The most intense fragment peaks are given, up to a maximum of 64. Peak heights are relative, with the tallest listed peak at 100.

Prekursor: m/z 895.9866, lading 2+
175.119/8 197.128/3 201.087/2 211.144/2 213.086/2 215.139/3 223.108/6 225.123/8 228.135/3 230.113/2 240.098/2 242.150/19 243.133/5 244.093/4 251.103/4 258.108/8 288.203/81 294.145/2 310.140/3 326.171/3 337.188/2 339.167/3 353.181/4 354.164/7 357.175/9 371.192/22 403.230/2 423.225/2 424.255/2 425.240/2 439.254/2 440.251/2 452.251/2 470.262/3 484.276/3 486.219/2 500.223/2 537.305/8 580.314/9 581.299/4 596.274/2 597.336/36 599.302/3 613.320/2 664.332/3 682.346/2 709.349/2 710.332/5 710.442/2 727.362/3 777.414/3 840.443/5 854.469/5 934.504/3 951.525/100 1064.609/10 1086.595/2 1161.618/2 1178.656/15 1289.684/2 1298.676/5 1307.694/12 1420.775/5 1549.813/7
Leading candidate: IQELENLPGSLPPDLR - secure, 99%
Elemental formula: C79H131N21O26
Monoisotopic mass: 1789.9574 Da
Precursor error: +0.7 ppm
Intensity explained: 87%
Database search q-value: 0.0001
Protein match: SWI/SNF-related matrix-associated actin-dependent regulator of chromatin subfamily A member 2 (SMARCA2, P51531)
Protein positions: 358-373
Taxon: Homo sapiens
Precursor neutral mass: 1789.959 Da
Order not shown by the fragments: I1-Q2, G9-L11
Matched peaks:
y1: 175.119
internal-LP: 211.144
internal-PD: 213.086
internal-EL-CO: 215.139
b2-NH3: 225.123
internal-NL: 228.135
internal-QE-CO: 230.113
internal-QE-H2O: 240.098
b2: 242.150
internal-EL: 243.133
internal-EN: 244.093
internal-QE: 258.108
y2: 288.203
internal-PPD: 310.140
internal-PDL: 326.171
internal-LEN-H2O: 339.167
b3-H2O: 353.181
b3-NH3: 354.164
internal-LEN: 357.175
b3: 371.192
y3: 403.230
internal-LPPD: 423.225
internal-PGSLP: 452.251
internal-LENL: 470.262
b4: 484.276
internal-ELEN: 486.219
y5-NH3: 580.314
y5: 597.336
b5: 613.320
b6-H2O: 709.349
b6-NH3: 710.332
b6: 727.362
b7: 840.443
y8: 854.469
y9-NH3: 934.504
y9: 951.525
y10: 1064.609
y11-NH3: 1161.618
y11: 1178.656
y12-H2O: 1289.684
y12: 1307.694
y13: 1420.775
y14: 1549.813

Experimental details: The sample under study is from Homo sapiens. Experimental condition: material: cells; extract: streptavidin pull-down of biotinylated proteins. The enzyme used for digestion was trypsin. Spectra were acquired on Q Exactive HF. Fragment m/z values are singly charged equivalents where a charge could be assigned, and as recorded otherwise.